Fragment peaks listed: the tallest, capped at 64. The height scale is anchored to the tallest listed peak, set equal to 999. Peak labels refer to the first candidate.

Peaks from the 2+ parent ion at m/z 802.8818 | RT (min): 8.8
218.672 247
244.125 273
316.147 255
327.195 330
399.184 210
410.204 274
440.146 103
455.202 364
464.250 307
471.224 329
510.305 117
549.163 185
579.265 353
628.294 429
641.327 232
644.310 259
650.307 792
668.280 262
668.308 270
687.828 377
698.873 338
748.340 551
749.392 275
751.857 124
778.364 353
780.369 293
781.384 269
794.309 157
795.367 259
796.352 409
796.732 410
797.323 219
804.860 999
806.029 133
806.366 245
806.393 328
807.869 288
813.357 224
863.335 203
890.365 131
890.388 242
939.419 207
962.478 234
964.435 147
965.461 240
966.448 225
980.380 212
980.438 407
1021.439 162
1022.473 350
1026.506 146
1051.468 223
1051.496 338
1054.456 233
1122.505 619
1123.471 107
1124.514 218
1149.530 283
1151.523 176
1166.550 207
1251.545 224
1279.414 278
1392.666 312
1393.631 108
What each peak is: 464.250 (y4+); 579.265 (y5+); 641.327 (b6+); 650.307 (y6+); 687.828 (y12-NH3++); 778.364 (y7+); 964.435 (y8+); 1026.506 (b9+); 1124.514 (b10-NH3+); 1149.530 (y10+)
Shortlist:
  (cam)-GVLEQGWQADSTTR (prob. 0.55)
  GVLE(cam)QGWQADSTTR (prob. 0.35)
The fragments leave the site open.
Source protein: COP9 signalosome complex subunit 8 (Cops8, Q8VBV7)
Residues: 147-160
Neutral mass: 1603.749 Da

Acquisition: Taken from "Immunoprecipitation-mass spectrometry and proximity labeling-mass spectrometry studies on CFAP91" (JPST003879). The sample under study is from Mus musculus. Enzyme used for proteolysis: trypsin.